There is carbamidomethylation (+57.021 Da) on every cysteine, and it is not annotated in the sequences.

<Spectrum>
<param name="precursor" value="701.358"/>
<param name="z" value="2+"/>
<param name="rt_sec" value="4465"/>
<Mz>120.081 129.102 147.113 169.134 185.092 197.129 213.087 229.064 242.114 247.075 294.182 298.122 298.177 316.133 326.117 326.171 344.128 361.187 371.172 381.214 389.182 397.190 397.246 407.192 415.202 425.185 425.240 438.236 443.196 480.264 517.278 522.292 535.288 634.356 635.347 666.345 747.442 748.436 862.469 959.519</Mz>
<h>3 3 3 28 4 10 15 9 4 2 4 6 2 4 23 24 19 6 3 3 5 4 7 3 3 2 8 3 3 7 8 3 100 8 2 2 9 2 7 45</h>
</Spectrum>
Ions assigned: {"y1": 147.113, "y2": 294.182, "y3": 381.214, "y4": 438.236, "y5": 535.288, "y6": 634.356, "y7": 747.442, "y8": 862.469, "y9": 959.519, "y9^2+": 480.264, "b2": 247.075, "b3": 344.128, "b4": 443.196, "y1-H2O": 129.102, "y5-H2O": 517.278, "b2-H2O": 229.064, "b3-H2O": 326.117, "b4-H2O": 425.185, "a3": 316.133, "a4": 415.202, "int(PV-CO)": 169.134, "int(SP)": 185.092, "int(PV)": 197.129, "int(PD)": 213.087, "int(PGS)": 242.114, "int(PDL)": 326.171, "int(PGSF)": 389.182, "int(VPDL)": 425.240, "int(PVPDL)": 522.292, "immonium F": 120.081}
Leading candidate: (fo)-MSPVPDLVPGSFK 75% / MS(fo)PVPDLVPGSFK 15%
The fragments leave the site open.
Precursor neutral mass: 1400.701 Da

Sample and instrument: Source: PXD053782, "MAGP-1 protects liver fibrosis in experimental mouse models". Sample origin: Mus musculus. Sample conditions: material: liver extracellular matrix scaffold; genotype: wild type (Mfap2+/+ littermate); treatment: carbon tetrachloride (CCl4) injection; time: 8 weeks of CCl4; extract: decellularized insoluble matrix, in-solution digest. Protease for the digest: trypsin. These are HCD spectra acquired on LTQ Orbitrap Elite.